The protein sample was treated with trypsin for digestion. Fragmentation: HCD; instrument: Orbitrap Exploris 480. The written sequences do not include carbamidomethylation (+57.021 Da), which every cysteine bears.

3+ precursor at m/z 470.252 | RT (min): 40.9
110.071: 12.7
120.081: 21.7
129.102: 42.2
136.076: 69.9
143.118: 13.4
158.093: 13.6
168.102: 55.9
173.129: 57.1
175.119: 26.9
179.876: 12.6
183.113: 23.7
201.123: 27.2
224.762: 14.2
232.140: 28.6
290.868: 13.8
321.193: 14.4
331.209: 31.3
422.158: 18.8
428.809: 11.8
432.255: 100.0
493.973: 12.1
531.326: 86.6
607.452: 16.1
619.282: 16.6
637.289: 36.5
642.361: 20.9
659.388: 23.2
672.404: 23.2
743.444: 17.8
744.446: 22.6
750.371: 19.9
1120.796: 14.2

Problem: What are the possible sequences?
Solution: SKYEELQVTVGR
Estimated probability: 98%

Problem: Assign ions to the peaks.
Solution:
m/z 136.076: imm. Y
m/z 158.093: y1-17
m/z 173.129: internal VT-28
m/z 175.119: y1
m/z 183.113: internal VT-18
m/z 201.123: internal VT
m/z 232.140: y2
m/z 321.193: y6-18(2+)
m/z 331.209: y3
m/z 422.158: internal YEE
m/z 432.255: y4
m/z 531.326: y5
m/z 619.282: b5-18
m/z 637.289: b5
m/z 642.361: y6-17
m/z 659.388: y6
m/z 750.371: b6

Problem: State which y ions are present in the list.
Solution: y1, y2, y3, y4, y5 and y6.

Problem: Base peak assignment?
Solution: Peak m/z 432.255 -> y4: the last 4 residues (TVGR), charge 1+.

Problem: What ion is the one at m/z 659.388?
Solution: The signal at m/z 659.388 is annotated y6: the last 6 residues (QVTVGR), charge 1+.